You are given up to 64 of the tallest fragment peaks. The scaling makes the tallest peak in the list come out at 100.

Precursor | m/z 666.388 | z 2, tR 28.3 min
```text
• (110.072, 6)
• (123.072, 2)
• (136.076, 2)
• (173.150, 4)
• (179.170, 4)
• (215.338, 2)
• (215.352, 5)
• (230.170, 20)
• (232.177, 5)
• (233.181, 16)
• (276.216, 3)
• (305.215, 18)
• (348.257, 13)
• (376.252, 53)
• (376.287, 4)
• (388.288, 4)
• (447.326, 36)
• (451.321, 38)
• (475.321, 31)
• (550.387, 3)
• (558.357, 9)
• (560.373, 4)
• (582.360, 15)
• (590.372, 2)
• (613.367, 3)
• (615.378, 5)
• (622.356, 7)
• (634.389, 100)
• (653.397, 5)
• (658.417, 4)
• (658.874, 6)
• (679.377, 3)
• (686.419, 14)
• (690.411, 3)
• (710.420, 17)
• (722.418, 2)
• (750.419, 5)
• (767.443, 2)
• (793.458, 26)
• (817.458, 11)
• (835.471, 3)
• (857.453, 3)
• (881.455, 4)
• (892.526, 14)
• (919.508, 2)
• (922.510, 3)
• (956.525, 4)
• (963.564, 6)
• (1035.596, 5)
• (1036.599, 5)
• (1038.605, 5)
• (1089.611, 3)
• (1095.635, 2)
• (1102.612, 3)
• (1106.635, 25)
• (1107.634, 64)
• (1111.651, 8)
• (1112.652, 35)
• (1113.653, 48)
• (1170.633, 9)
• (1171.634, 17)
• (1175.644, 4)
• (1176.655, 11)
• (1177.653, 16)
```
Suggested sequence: [TMTpro]-AVM[Oxidation]GAMK[TMTpro]
Match probability: 0.99
Molecular formula: C45[13C]14H104N10[15N]4O15S2
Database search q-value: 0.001
Source protein: Xaa-Pro dipeptidase (PEPD, P12955)
Observed mass: 1330.761 Da
Marked peaks: 451.321 y1+ +K[TMTpro] | 582.360 y2+ +M | 653.397 y3+ +A | 710.420 y4+ +G | 857.453 y5+ +M[Oxidation] | 956.525 y6+ +V | 376.252 b1+ +[TMTpro]-A | 475.321 b2+ +V | 622.356 b3+ +M[Oxidation] | 679.377 b4+ +G | 750.419 b5+ +A | 881.455 b6+ +M | 793.458 y5-CH4SO+ | 892.526 y6-CH4SO+ | 558.357 b3-CH4SO+ | 615.378 b4-CH4SO+ | 686.419 b5-CH4SO+ | 817.458 b6-CH4SO+ | 348.257 a1+ | 447.326 a2+ | 722.418 a5+ | 634.389 prec-CH4SO++ | 305.215 cleaved tag

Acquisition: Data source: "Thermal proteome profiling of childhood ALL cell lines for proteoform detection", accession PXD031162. This sample is of Homo sapiens origin. Conditions of this sample: material: cells; health: childhood B cell precursor acute lymphoblastic leukemia; extract: soluble protein after heat treatment; fraction: 56. Proteolysis was carried out with trypsin. Spectra from Q Exactive HF, fragmentation method HCD.